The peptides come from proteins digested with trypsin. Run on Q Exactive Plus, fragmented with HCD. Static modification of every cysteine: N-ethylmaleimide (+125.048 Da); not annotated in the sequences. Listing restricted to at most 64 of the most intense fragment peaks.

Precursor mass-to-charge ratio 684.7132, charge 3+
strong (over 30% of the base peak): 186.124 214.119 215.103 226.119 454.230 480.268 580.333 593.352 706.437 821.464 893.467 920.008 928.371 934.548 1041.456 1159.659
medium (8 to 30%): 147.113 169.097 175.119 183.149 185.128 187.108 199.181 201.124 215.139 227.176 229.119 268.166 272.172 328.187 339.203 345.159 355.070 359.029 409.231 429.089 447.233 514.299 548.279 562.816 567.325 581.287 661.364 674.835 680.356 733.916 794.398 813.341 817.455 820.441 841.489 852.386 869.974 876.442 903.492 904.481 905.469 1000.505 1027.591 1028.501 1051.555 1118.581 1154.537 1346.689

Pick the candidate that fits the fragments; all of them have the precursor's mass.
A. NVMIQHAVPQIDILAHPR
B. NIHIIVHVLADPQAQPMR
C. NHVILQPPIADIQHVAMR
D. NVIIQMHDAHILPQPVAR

The peptide is NVMIQHAVPQIDILAHPR (A). The counts of b and y ions that match are 19 for A, 1 for B, 1 for C and 3 for D.

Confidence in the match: near certain
Fragment matches: 175.12 y1, 185.13 int. LA, 186.12 a2, 199.18 int. IL-CO, 201.12 int. ID-CO, 214.12 b2, 226.12 int. PQ, 227.18 int. IL, 229.12 int. ID, 268.17 int. AVP, 272.17 y2, 339.20 int. PQI, 345.16 b3, 409.23 y3, 447.23 b8²⁺, 454.23 int. PQID, 480.27 y4, 580.33 y10²⁺, 593.35 y5, 706.44 y6, 733.92 y13²⁺, 794.40 b7, 821.46 y7, 876.44 b8-NH3, 893.47 b8, 920.01 y16²⁺, 934.55 y8, 1118.58 b10, 1159.66 y10, 1346.69 b12